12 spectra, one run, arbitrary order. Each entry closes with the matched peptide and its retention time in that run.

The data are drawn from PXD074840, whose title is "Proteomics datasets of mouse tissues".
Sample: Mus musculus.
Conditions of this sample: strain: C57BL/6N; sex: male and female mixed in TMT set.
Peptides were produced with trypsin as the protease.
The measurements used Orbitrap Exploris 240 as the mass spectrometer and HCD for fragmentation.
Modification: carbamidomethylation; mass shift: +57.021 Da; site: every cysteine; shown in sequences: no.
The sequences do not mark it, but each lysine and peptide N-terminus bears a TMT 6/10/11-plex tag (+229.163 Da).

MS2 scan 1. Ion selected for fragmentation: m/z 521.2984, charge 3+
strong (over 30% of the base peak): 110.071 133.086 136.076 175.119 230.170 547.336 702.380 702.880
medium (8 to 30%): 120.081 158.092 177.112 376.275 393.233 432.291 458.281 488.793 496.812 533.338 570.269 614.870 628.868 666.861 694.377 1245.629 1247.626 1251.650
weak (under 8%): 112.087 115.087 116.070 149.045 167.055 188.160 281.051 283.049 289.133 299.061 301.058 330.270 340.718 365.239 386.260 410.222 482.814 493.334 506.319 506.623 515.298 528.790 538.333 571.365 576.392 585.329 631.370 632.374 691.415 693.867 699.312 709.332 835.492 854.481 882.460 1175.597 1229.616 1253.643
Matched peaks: imm. R-NH3 at 112.09, imm. Y at 136.08, y1-NH3 at 158.09, y1 at 175.12, tag ion at 230.17, y2-NH3 at 289.13, a1 at 365.24, b1 at 393.23, b3(2+) at 432.29, b4(2+) at 496.81, b2 at 506.32, parent-H2O(3+) at 515.30, y6(2+) at 528.79, b5-H2O(2+) at 538.33, b5(2+) at 547.34, y4 at 570.27, y7(2+) at 585.33, b6(2+) at 628.87, y5 at 699.31
Likeliest peptide: YIKETYMR
Estimated confidence: 99%
Eluted at 37.6 min

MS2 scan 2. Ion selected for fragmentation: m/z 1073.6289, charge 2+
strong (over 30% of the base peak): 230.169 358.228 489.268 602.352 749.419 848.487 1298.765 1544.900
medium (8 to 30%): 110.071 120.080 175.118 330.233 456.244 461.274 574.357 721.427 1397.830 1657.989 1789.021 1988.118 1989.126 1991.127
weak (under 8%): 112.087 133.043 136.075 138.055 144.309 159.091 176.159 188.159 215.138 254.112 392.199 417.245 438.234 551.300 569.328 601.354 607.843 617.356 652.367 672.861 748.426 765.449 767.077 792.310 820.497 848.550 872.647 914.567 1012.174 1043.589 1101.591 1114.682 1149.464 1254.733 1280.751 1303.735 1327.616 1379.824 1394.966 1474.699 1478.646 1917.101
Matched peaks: imm. R-NH3 at 112.09, imm. F at 120.08, y1 at 175.12, LT internal at 215.14, tag ion at 230.17, a1 at 330.23, b1 at 358.23, MIF internal at 392.20, y3 at 417.25, PSSIA internal at 456.24, a2 at 461.27, b2 at 489.27, PSSIAL internal at 569.33, a3 at 574.36, y11(2+) at 601.35, b3 at 602.35, y5 at 617.36, a4 at 721.43, b4 at 749.42, y15-H2O(2+) at 820.50, b5 at 848.49, y8 at 914.57, b8-H2O at 1101.59, y10 at 1114.68, y12-H2O at 1280.75, y12 at 1298.77, b10 at 1303.74, y13-H2O at 1379.82, y13 at 1397.83, y14 at 1544.90, y15 at 1657.99, y16 at 1789.02
Likeliest peptide: QMIFVPSSIALLTVLER
Estimated confidence: 99%
Eluted at 91.6 min

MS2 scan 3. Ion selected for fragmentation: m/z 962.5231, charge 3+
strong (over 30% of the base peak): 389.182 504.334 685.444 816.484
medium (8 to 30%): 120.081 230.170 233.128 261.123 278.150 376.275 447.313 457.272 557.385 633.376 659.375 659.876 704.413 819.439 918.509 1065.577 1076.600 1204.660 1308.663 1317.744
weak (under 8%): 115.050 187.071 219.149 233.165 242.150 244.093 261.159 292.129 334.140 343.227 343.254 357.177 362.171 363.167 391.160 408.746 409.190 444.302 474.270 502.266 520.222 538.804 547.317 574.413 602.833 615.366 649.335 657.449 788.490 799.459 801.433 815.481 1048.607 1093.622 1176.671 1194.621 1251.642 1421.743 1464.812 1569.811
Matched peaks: GG internal at 115.05, imm. F at 120.08, GE internal at 187.07, tag ion at 230.17, PY-CO internal at 233.13, LF-CO internal at 233.17, LQ internal at 242.15, GGE internal at 244.09, PY internal at 261.12, LF internal at 261.16, YQ internal at 292.13, GEF internal at 334.14, b1 at 343.25, IGGE internal at 357.18, FVD internal at 362.17, y1 at 376.28, PYQ internal at 389.18, GGEF internal at 391.16, b2 at 444.30, y2 at 447.31, PYQL internal at 502.27, y3 at 504.33, QMPY internal at 520.22, b3 at 557.39, y4-H2O at 615.37, y4 at 633.38, PYQLF internal at 649.34, a4 at 657.45, b4 at 685.44, y5 at 704.41, a5 at 788.49, b5-NH3 at 799.46, y6-H2O at 801.43, b5 at 816.48, y6 at 819.44, y7 at 918.51, a7 at 1048.61, y8 at 1065.58, b7 at 1076.60, a8 at 1176.67, y9 at 1194.62, b8 at 1204.66, y10 at 1251.64, y11 at 1308.66, b9 at 1317.74, y12 at 1421.74, b10 at 1464.81
Likeliest peptide: LTLQMPYQLFIGGEFVDAEGAK
Estimated confidence: 99%
Eluted at 87.3 min

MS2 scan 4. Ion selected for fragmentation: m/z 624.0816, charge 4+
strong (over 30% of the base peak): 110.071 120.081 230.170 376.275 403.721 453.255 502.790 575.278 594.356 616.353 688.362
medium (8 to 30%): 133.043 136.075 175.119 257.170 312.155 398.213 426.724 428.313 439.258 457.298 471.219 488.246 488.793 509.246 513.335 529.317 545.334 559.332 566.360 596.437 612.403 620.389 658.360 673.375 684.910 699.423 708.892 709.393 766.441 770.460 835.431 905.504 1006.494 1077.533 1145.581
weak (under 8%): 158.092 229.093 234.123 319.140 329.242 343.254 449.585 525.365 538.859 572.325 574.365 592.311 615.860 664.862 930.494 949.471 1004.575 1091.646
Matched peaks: imm. H at 110.07, imm. F at 120.08, y1-NH3 at 158.09, y1 at 175.12, NN internal at 229.09, tag ion at 230.17, PDV internal at 312.16, GNF internal at 319.14, b1 at 329.24, b6(2+) at 403.72, b7(2+) at 453.26, b3 at 457.30, y4-NH3 at 471.22, y4 at 488.25, b8(2+) at 502.79, b9(2+) at 559.33, a4 at 566.36, y5 at 575.28, b4 at 594.36, b10(2+) at 616.35, b11-NH3(2+) at 664.86, b11(2+) at 673.38, y6 at 688.36, b12(2+) at 708.89, b12(2+)+i at 709.39, y7 at 835.43, b7 at 905.50, y8 at 949.47, b8 at 1004.58, y9 at 1006.49, y10 at 1077.53
Likeliest peptide: VAGHPDVVINNAAGNFISPSER
Estimated confidence: 99%
Eluted at 48.9 min

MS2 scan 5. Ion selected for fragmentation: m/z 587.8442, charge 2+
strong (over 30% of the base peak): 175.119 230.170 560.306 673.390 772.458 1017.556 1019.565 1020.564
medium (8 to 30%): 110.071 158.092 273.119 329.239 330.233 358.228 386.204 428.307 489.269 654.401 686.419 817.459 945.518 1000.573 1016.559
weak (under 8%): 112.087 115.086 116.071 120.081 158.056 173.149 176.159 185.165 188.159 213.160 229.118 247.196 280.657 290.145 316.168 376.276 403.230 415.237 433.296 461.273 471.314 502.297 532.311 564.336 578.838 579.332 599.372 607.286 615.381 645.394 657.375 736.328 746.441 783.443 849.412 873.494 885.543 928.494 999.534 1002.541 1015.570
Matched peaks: imm. R-NH3 at 112.09, y1-NH3 at 158.09, y1 at 175.12, LV-CO internal at 185.17, LV internal at 213.16, LD internal at 229.12, tag ion at 230.17, y2-NH3 at 273.12, y2 at 290.15, MAL internal at 316.17, a1 at 330.23, b1 at 358.23, y3-NH3 at 386.20, y3 at 403.23, MALV internal at 415.24, a2 at 461.27, b2 at 489.27, y4 at 502.30, a3 at 532.31, b3 at 560.31, parent-H2O(2+) at 578.84, parent-NH3(2+) at 579.33, y5 at 615.38, a4 at 645.39, b4 at 673.39, y6 at 686.42, b5 at 772.46, y7 at 817.46, b6 at 885.54, b7 at 1000.57
Likeliest peptide: QMALVLDR
Estimated confidence: 99%
Probably mixed in: VVPEEQLEAETMR (3+), giving b2 at 428.31, y5 at 607.29, b4 at 654.40, y6 at 736.33, b5 at 783.44, y7 at 849.41
Eluted at 46.4 min

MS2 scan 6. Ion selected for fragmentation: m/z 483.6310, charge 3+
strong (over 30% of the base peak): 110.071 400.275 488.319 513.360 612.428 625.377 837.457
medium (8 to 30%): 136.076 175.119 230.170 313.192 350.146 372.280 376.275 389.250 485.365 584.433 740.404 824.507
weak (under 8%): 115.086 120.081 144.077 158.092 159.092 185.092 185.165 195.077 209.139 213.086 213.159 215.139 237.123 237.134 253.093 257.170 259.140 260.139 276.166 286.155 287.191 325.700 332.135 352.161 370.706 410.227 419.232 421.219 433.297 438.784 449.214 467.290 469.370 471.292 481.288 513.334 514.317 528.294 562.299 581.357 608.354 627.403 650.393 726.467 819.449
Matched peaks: imm. H at 110.07, y1-NH3 at 158.09, y1 at 175.12, PD-CO internal at 185.09, LV-CO internal at 185.17, HV-CO internal at 209.14, PD internal at 213.09, LV internal at 213.16, IT internal at 215.14, tag ion at 230.17, HV internal at 237.13, DH internal at 253.09, y2-NH3 at 259.14, y2 at 276.17, b1 at 287.19, y5(2+) at 313.19, PDH internal at 350.15, DHV internal at 352.16, y6(2+) at 370.71, a2 at 372.28, y3 at 389.25, b2 at 400.28, y7-H2O(2+) at 410.23, y7(2+) at 419.23, VPDH internal at 449.21, y4-NH3 at 471.29, b7(2+) at 481.29, a3 at 485.37, y4 at 488.32, b3 at 513.36, PDHVI internal at 562.30, a4 at 584.43, y5-NH3 at 608.35, b4 at 612.43, y5 at 625.38, y6 at 740.40, y7-H2O at 819.45, b6 at 824.51, y7 at 837.46
Likeliest peptide: GLLVPDHVITR
Estimated confidence: 99%
Eluted at 46.0 min

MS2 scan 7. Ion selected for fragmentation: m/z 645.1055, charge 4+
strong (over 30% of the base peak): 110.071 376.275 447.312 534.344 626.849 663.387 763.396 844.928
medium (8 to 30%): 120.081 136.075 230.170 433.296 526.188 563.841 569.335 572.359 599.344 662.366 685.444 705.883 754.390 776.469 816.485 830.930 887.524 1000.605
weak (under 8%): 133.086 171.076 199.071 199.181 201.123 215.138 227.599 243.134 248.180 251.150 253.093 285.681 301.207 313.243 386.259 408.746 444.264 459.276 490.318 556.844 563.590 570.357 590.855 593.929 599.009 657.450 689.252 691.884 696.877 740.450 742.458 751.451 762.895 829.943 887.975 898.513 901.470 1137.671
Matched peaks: imm. H at 110.07, imm. Y at 136.08, TL internal at 215.14, tag ion at 230.17, LE internal at 243.13, LH internal at 251.15, HD internal at 253.09, b1 at 301.21, y1 at 376.28, y2 at 447.31, b3 at 459.28, y3 at 534.34, b9(2+) at 569.34, b4 at 572.36, b10(2+) at 626.85, a5 at 657.45, b11(2+) at 662.37, y4 at 663.39, b5 at 685.44, b12-H2O(2+) at 696.88, b12(2+) at 705.88, b13-H2O(2+) at 754.39, b13(2+) at 763.40, y5 at 776.47, b6 at 816.49, b14(2+) at 844.93, b7 at 887.52, b15(2+) at 901.47, b8 at 1000.61, b9 at 1137.67
Likeliest peptide: AGTLIMALHDASDYLLESAK
Estimated confidence: 99%
Eluted at 89.9 min

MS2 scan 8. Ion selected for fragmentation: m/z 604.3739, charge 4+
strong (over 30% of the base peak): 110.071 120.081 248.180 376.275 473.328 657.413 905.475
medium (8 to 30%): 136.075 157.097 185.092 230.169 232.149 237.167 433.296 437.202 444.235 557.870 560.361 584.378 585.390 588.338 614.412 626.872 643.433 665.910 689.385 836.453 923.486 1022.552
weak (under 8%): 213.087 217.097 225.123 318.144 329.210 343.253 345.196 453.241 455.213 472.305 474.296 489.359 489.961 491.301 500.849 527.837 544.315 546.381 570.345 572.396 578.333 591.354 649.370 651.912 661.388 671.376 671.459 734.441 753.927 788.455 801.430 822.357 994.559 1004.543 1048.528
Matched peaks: imm. H at 110.07, imm. Y at 136.08, tag ion at 230.17, y2(2+) at 237.17, b1 at 345.20, y1 at 376.28, y2 at 473.33, b9(3+) at 489.96, b6(2+) at 527.84, b10(3+) at 544.32, y3 at 572.40, b7(2+) at 584.38, b8(2+) at 665.91, y4 at 671.46, b9(2+) at 734.44
Likeliest peptide: DIKPAALYHYLVVPK
Estimated confidence: 99%
Probably mixed in: IMNTFSVMPSPK (3+), giving b2 at 474.30, y3 at 560.36, b3 at 588.34, y4 at 657.41, b4 at 689.39, y5 at 788.46, b5 at 836.45, b6 at 923.49, b7 at 1022.55
Eluted at 62.0 min

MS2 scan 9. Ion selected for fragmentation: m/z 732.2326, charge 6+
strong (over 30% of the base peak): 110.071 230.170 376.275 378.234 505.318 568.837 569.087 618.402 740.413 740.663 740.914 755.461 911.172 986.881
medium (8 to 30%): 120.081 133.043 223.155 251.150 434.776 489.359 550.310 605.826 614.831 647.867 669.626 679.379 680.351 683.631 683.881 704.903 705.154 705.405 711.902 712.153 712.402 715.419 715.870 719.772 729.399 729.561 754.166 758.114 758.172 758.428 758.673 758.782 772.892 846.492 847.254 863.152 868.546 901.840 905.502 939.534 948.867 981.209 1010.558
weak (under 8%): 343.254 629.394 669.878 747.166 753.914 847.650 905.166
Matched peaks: imm. H at 110.07, imm. F at 120.08, imm. C(cam) at 133.04, LH-CO internal at 223.16, tag ion at 230.17, LH internal at 251.15, b1 at 343.25, y1 at 376.28, y4(2+) at 378.23, y5(2+) at 434.78, y2 at 505.32, y7(2+) at 550.31, y8-H2O(2+) at 605.83, y8(2+) at 614.83, y3 at 618.40, b10(3+) at 629.39, y9(2+) at 680.35, y10(2+) at 715.87, b12(3+) at 719.77, parent-NH3(6+) at 729.40, parent-NH3(6+)+i at 729.56, y4 at 755.46, b13(3+) at 758.11, y11(2+) at 772.89, b5 at 846.49, b15(3+) at 863.15, y5 at 868.55, b17(3+) at 911.17, b18(3+) at 948.87, b19(3+) at 986.88, b20(3+) at 1010.56
Likeliest peptide: IFLQDIKKPDRDDWESGLNAMECALHLEK
Estimated confidence: 99%
Eluted at 76.2 min

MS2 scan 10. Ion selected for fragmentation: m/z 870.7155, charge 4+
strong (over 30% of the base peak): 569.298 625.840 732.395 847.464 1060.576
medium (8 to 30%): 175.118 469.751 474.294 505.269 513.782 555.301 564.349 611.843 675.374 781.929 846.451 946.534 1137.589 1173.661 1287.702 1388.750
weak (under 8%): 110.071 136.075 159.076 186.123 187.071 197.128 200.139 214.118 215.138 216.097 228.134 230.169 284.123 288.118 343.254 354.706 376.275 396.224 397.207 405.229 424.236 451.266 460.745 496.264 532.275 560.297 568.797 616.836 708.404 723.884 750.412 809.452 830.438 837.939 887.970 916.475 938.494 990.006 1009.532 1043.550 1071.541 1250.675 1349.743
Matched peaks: imm. H at 110.07, imm. Y at 136.08, TG internal at 159.08, y1 at 175.12, VN-CO internal at 186.12, GE internal at 187.07, VP internal at 197.13, NL-CO internal at 200.14, VN internal at 214.12, LT internal at 215.14, TN internal at 216.10, NL internal at 228.13, tag ion at 230.17, PGE internal at 284.12, ETG internal at 288.12, b1 at 343.25, b4(2+) at 354.71, b5-H2O(2+) at 396.22, PGEL internal at 397.21, b5(2+) at 405.23, y7(2+) at 424.24, y3 at 451.27, b6-H2O(2+) at 460.75, b6(2+) at 469.75, b2 at 474.29, b7-H2O(2+) at 496.26, b7(2+) at 505.27, b8-H2O(2+) at 560.30, y4 at 564.35, b8(2+) at 569.30, b9-H2O(2+) at 616.84, b9(2+) at 625.84, b10(2+) at 675.37, b4 at 708.40, b11-NH3(2+) at 723.88, b11(2+) at 732.40, y6 at 750.41, b12(2+) at 781.93, b5 at 809.45, y7-NH3 at 830.44, b13-NH3(2+) at 837.94, b13(2+) at 846.45, y7 at 847.46, b14-H2O(2+) at 887.97, b15-H2O(2+) at 916.48, b6 at 938.49, y8 at 946.53, b16(2+) at 990.01, b7 at 1009.53, y9-NH3 at 1043.55, y9 at 1060.58, b8 at 1137.59, y10 at 1173.66, b9 at 1250.68, y11 at 1287.70, b10 at 1349.74, y12 at 1388.75
Likeliest peptide: IMPHTEAQIVNVETGELTNLNVPGELYIR
Estimated confidence: 99%
Eluted at 70.3 min

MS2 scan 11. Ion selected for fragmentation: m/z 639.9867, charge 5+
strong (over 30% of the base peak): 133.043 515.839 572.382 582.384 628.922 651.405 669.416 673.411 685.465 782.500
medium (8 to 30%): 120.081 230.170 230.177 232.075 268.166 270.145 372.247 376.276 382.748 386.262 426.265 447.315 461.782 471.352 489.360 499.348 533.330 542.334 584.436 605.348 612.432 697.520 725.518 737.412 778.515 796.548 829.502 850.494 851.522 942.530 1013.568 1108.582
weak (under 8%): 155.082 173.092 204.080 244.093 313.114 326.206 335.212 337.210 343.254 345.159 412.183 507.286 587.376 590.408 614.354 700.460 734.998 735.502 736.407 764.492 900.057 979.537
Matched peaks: imm. C(cam) at 133.04, TA-H2O internal at 155.08, TA internal at 173.09, CA-CO internal at 204.08, tag ion at 230.17, CA internal at 232.08, DQ internal at 244.09, y4(2+) at 337.21, LCA internal at 345.16, b2 at 372.25, y1 at 376.28, y2 at 447.32, LK internal at 471.35, y5(2+) at 515.84, y6(2+) at 572.38, b4 at 582.38, LLK internal at 584.44, y7(2+) at 628.92, b5-H2O at 651.41, b5 at 669.42, y4 at 673.41, y8(2+) at 685.47, LLLK internal at 697.52, y9(2+) at 735.00, y9(2+)+i at 735.50, b6-H2O at 764.49, y10(2+) at 778.52, b6 at 782.50, y12(2+) at 900.06, b7 at 942.53, b8 at 1013.57
Likeliest peptide: AAPLSLCALTAVDQSVLLLKPEAK
Estimated confidence: 99%
Probably mixed in: IPFLEFSCPGVPPGLETLK (4+), giving y2 at 489.36, b3 at 587.38, y3 at 590.41, b4 at 700.46, b5 at 829.50
Eluted at 84.1 min

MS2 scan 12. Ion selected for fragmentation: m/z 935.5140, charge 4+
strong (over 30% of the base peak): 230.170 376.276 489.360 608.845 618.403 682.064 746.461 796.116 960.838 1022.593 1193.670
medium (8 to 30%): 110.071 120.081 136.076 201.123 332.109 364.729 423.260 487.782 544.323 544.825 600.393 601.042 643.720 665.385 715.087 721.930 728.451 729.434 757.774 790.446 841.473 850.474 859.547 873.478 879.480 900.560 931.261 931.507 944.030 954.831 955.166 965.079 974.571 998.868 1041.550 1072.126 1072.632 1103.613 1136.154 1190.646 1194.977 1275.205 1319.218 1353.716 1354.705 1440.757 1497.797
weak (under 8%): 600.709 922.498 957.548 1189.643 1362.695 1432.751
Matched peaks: imm. Y at 136.08, tag ion at 230.17, SED internal at 332.11, y4-H2O(2+) at 364.73, y1 at 376.28, b3(2+) at 423.26, b4(2+) at 487.78, y2 at 489.36, b5(2+) at 544.32, b5(2+)+i at 544.83, y3-H2O at 600.39, b9(3+) at 600.71, b9(3+)+i at 601.04, b6(2+) at 608.85, y3 at 618.40, b10(3+) at 643.72, b7(2+) at 665.39, b11(3+) at 682.06, b12(3+) at 715.09, b8(2+) at 721.93, y4-H2O at 728.45, y4-NH3 at 729.43, y4 at 746.46, b13(3+) at 757.77, b14(3+) at 796.12, b15(3+) at 850.47, y5 at 859.55, b16(3+) at 879.48, b9(2+) at 900.56, b17(3+) at 922.50, parent-NH3(4+) at 931.26, parent-NH3(4+)+i at 931.51, b18(3+) at 960.84, b10(2+) at 965.08, b11(2+) at 1022.59, b12(2+) at 1072.13, b12(2+)+i at 1072.63, y7 at 1103.61, b13(2+) at 1136.15, y8 at 1190.65, b14(2+) at 1193.67, b15(2+) at 1275.21, y9 at 1353.72, b18(2+) at 1440.76
Likeliest peptide: EKEELELLKEDVQDYSEDLQEIK
Estimated confidence: 98%
Eluted at 76.2 min